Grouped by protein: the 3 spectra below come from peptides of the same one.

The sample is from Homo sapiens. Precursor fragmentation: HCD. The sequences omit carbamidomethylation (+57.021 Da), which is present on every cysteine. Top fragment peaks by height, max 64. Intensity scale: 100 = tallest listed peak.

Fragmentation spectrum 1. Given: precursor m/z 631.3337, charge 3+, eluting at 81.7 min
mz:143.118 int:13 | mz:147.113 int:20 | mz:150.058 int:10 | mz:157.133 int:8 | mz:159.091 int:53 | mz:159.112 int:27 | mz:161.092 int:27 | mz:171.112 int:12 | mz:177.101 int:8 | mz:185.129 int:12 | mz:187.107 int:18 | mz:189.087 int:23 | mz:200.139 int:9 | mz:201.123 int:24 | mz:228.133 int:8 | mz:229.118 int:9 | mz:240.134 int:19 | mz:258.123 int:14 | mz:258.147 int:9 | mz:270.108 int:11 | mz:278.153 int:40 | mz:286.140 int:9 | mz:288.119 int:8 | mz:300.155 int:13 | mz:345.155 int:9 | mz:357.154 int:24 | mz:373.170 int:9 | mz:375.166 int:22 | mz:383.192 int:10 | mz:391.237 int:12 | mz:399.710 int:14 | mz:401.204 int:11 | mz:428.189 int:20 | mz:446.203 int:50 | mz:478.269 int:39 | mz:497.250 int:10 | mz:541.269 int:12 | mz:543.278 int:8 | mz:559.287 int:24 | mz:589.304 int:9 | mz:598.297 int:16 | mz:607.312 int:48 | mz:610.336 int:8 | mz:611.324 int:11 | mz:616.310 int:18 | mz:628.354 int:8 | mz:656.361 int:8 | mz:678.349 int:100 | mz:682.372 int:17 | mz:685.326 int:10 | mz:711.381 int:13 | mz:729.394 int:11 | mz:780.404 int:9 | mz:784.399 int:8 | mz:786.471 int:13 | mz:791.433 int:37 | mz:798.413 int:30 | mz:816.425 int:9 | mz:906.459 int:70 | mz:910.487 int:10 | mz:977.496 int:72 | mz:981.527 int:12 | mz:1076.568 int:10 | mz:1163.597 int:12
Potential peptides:
- TSWAIGLSVADLAESIMK (confidence 0.99)
Labelled peaks:
143.118 int. IG-CO
147.113 y1+
157.133 int. AI-CO
159.091 immonium W
159.112 int. SV-CO
161.092 a2+
171.112 int. IG
185.129 int. AI
187.107 int. SV
189.087 b2+
201.123 int. LS
229.118 int. DL
258.123 int. WA
270.108 int. AES-H2O
278.153 y2+
286.140 int. VAD
288.119 int. AES
300.155 int. ADL
345.155 int. SWA
357.154 b3-H2O+
373.170 int. SVAD
375.166 b3+
391.237 y3+
401.204 int. LAES
428.189 b4-H2O+
446.203 b4+
478.269 y4+
559.287 b5+
589.304 y5-H2O+
598.297 b6-H2O+
607.312 y5+
616.310 b6+
678.349 y6+
711.381 b7-H2O+
729.394 b7+
791.433 y7+
798.413 b8-H2O+
816.425 b8+
906.459 y8+
977.496 y9+
1076.568 y10+
1163.597 y11+

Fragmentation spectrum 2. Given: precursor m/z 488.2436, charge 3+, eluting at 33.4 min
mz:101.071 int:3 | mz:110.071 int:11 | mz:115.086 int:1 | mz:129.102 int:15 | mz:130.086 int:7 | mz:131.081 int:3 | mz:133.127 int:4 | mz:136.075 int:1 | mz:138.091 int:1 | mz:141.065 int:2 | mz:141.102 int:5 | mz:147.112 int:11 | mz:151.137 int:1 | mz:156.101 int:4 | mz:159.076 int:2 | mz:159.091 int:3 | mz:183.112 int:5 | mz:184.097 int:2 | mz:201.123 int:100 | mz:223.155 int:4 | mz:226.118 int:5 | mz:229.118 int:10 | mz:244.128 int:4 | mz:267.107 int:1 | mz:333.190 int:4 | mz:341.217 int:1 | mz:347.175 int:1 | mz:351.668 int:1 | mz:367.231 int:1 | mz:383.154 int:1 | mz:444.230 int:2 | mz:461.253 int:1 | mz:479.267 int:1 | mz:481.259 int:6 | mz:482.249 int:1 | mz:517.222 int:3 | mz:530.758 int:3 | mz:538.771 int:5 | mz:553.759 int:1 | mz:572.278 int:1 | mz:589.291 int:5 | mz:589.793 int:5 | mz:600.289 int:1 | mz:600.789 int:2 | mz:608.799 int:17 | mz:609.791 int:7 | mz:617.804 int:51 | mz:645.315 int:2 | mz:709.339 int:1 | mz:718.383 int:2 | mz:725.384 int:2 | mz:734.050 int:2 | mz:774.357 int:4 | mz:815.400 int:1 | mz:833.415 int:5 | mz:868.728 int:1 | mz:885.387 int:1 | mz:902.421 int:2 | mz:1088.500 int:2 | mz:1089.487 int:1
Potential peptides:
- DLGTDKDKEQWK (confidence 0.99)
Labelled peaks:
101.071 immonium Q
129.102 y1-H2O+
130.086 y1-NH3+
131.081 int. GT-CO
141.065 int. GT-H2O
147.112 y1+
159.076 int. GT
159.091 immonium W
201.123 a2+
229.118 b2+
244.128 int. DK
333.190 y2+
444.230 y3-NH3+
461.253 y3+
481.259 y7++
482.249 precursor-H2O+++
538.771 y8++
572.278 y4-H2O+
589.291 y9++
589.793 y9++ isotope
608.799 y10-H2O++
617.804 y10++
718.383 y5+
815.400 y6-H2O+
833.415 y6+

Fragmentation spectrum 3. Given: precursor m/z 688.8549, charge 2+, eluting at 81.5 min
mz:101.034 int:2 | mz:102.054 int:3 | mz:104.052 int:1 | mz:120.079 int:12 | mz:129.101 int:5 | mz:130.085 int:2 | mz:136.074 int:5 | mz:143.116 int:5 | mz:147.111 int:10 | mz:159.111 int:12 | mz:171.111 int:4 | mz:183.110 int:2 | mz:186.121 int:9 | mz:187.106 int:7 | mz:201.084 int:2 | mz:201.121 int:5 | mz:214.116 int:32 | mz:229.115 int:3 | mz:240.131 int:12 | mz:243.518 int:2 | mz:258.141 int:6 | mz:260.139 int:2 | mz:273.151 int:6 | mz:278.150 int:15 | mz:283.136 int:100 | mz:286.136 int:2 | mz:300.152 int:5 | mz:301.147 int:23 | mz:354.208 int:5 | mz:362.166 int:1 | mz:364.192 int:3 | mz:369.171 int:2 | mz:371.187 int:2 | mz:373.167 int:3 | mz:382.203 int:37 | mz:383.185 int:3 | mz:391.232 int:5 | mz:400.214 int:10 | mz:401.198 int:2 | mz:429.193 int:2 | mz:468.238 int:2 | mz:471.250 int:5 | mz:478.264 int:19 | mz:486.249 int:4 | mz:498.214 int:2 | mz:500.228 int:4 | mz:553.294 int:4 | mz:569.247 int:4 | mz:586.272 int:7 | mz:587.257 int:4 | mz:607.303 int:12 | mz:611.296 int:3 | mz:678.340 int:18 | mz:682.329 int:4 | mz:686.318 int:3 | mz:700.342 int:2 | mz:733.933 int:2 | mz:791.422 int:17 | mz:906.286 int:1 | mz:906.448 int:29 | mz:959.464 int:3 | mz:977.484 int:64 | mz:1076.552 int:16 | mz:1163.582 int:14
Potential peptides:
- (carb)-GLSVADLAESIMK (confidence 0.99)
Labelled peaks:
101.034 b1+
102.054 immonium E
104.052 immonium M
129.101 y1-H2O+
130.085 y1-NH3+
143.116 int. VA-CO
147.111 y1+
159.111 int. SV-CO
171.111 int. VA
183.110 int. LS-H2O
186.121 a2+
187.106 int. SV
201.084 int. AE
201.121 int. LS
214.116 b2+
229.115 int. DL
240.131 int. SVA-H2O
258.141 int. SVA
260.139 y2-H2O+
273.151 a3+
278.150 y2+
283.136 b3-H2O+
286.136 int. VAD
300.152 int. ADL
301.147 b3+
371.187 int. ADLA
373.167 int. SVAD
382.203 b4-H2O+
391.232 y3+
400.214 b4+
401.198 int. LAES
429.193 int. DLAE
471.250 b5+
478.264 y4+
586.272 b6+
607.303 y5+
678.340 y6+
791.422 y7+
906.448 y8+
977.484 y9+
1076.552 y10+
1163.582 y11+

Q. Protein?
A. L-lactate dehydrogenase A chain (LDHA, P00338).

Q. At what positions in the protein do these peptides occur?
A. DLGTDKDKEQWK (217-228), TSWAIGLSVADLAESIMK (248-265), GLSVADLAESIMK (253-265).

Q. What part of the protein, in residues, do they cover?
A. Residues covered: 30; residues in the protein: 332; coverage: 9%.